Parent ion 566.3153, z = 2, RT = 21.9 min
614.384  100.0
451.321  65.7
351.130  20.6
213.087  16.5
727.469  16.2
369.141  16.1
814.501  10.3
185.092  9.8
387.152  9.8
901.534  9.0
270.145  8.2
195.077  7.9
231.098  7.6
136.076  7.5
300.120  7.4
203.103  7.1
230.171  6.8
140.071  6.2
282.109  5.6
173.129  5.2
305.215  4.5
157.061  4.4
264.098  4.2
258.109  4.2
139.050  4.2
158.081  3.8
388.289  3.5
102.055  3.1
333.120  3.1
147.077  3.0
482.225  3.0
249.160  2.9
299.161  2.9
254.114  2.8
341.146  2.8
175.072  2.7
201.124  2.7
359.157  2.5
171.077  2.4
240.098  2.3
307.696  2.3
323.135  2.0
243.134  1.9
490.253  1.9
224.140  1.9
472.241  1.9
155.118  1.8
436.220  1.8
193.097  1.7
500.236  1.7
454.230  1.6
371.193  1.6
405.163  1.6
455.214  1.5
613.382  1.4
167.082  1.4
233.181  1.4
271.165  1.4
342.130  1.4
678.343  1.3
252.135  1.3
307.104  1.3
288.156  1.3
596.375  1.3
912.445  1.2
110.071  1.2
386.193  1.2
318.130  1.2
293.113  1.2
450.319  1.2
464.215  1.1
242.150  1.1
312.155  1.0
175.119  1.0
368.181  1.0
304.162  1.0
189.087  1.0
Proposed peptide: ETSSLYK(+304.21)
Match confidence: 0.98
Mods: a TMTpro tag on K7 | Chemical formula: C44[13C]7H83N9[15N]2O17 | Calculated monoisotopic mass: 1130.6144 Da | Precursor error: +1.5 ppm | Intensity explained: 65% | Cleavages seen: 5 of 6 | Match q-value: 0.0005 | Protein: Protein NipSnap homolog 2 (Nipsnap2, O55126) | Residues: 64-70 | Organism: Mus musculus
Labelled peaks: a1 102.055; Imm-Y 136.076; int(SS-CO) 147.077; int(SS-H2O) 157.061; int(TS-H2O) 171.077; int(SL-CO) 173.129; int(SS) 175.072; int(TS) 189.087; int(SL) 201.124; a2 203.103; b2-H2O 213.087; b2 231.098; int(SSL-H2O) 270.145; int(SSL) 288.156; b3-H2O 300.120; whole tag 305.215; b3 318.130; b4-H2O 387.152; b4 405.163; y1 451.321; b5-H2O 500.236; y2-H2O 596.375; y2 614.384; y3 727.469; y4 814.501; y5 901.534

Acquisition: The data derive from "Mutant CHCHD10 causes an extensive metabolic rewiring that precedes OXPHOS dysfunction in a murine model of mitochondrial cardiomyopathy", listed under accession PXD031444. Species sampled: Mus musculus. Sample conditions: material: heart. The peptides come from proteins digested with trypsin. Spectra from Orbitrap Fusion Lumos, fragmentation method HCD.